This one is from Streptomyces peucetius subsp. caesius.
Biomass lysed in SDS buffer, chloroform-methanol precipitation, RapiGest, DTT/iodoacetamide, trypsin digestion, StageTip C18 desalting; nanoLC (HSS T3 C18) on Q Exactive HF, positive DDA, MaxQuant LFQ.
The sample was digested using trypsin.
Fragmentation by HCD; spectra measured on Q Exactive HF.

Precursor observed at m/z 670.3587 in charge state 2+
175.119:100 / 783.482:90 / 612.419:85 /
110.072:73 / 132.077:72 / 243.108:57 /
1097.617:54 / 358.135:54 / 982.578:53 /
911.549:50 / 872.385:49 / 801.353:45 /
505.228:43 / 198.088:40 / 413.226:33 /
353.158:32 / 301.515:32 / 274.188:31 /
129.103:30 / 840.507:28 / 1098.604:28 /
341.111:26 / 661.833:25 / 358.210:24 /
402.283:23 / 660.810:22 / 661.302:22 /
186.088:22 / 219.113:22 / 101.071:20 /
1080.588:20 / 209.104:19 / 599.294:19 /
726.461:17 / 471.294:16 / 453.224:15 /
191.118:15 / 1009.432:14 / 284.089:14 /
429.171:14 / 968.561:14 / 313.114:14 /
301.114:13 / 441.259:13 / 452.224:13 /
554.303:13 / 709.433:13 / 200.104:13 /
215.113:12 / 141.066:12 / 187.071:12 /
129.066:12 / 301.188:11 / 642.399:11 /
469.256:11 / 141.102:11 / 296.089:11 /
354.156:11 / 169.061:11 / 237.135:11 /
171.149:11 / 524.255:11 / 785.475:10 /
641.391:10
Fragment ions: {"175.119": "y1", "274.188": "y2", "402.283": "y3", "612.419": "y5", "726.461": "y6", "783.482": "y7", "911.549": "y8", "982.578": "y9", "1097.617": "y10", "243.108": "b2", "358.135": "b3", "429.171": "b4", "709.433": "y6-NH3", "1080.588": "y10-NH3", "341.111": "b3-NH3", "215.113": "a2", "186.088": "internal QG", "187.071": "internal DA", "200.104": "internal AQ", "101.071": "Imm-Q"}
Sequence: (cam)-GQDAQGNPIKVR
ID confidence: moderate